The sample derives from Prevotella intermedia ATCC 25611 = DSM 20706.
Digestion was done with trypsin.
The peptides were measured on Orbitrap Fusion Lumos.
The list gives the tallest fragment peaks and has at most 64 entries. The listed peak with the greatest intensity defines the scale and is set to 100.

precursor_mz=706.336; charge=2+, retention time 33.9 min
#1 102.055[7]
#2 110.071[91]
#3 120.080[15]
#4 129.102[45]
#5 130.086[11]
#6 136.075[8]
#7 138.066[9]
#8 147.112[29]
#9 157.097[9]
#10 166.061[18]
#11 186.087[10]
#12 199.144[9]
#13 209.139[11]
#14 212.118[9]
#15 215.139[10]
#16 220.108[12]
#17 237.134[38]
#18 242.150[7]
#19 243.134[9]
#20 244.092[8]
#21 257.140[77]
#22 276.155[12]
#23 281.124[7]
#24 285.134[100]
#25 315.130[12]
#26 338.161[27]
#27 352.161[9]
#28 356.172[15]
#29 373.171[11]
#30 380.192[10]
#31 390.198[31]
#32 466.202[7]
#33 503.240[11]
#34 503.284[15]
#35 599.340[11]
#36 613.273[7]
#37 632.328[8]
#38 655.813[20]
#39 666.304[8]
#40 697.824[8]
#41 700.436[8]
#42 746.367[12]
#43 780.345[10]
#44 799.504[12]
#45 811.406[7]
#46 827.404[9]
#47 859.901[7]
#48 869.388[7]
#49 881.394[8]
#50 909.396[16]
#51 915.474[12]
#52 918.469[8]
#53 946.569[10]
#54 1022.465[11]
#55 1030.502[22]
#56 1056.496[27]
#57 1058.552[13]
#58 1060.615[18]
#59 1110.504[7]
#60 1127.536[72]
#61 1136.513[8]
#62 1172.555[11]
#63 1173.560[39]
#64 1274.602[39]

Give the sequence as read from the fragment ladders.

Precursor neutral mass is 1410.657 Da (m/z 706.336, charge state 2+).

y series, C-terminal residue first, counted from water plus a proton (19.018):
y1 147.112: +128.094 = K
y2 276.155: +129.043 = E
y3 390.198: +114.043 = N
y4 503.284: +113.086 = L/I
y5 632.328: +129.044 = E
y6 746.367: +114.039 = N
y8 1056.496: +310.129 = possibly F + Y (order not shown)
y9 1127.536: +71.040 = A
y10 1274.602: +147.066 = F
Step from the final y ion to the whole peptide (MH+): 137.06 = H

b ions, from the N-terminus, starting at a proton (1.007):
b2 285.134: +284.127 = possibly F + H (order not shown)
b3 356.172: +71.038 = A
b4 503.240: +147.068 = F
b5 666.304: +163.064 = Y
b6 780.345: +114.041 = N
b7 909.396: +129.051 = E
b8 1022.465: +113.069 = L/I
b9 1136.513: +114.048 = N
Delta mass, final b ion to full peptide (MH+ minus water): 257.14 = possibly E + K, or R + T (order not shown)

The matched peptide reads HFAFYNELNEK and has a calculated mass of 1410.657 Da. Note that the steps do not separate L from I.

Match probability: 0.99
Peaks accounted for:
102.055,imm. E
110.071,imm. H
120.080,imm. F
129.102,y1-H2O
130.086,y1-NH3
136.075,imm. Y
147.112,y1
215.139,int EL-CO
243.134,int EL
244.092,int NE
257.140,a2
276.155,y2
285.134,b2
338.161,b3-H2O
356.172,b3
373.171,y3-NH3
390.198,y3
503.240,b4
503.284,y4
632.328,y5
666.304,b5
697.824,precursor-NH3++
746.367,y6
780.345,b6
881.394,a7
909.396,b7
1022.465,b8
1056.496,y8
1110.504,y9-NH3
1127.536,y9
1136.513,b9
1274.602,y10